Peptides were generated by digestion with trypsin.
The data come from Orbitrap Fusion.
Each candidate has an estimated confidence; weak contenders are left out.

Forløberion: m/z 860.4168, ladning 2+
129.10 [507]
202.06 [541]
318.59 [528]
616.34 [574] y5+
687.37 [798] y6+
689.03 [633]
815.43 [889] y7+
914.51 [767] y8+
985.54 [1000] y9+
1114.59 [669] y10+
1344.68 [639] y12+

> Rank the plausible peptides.
LDM(ox)TEEAVQAAIQER [secure]

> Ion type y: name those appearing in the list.
y5, y6, y7, y8, y9, y10 and y12.

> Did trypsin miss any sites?
None.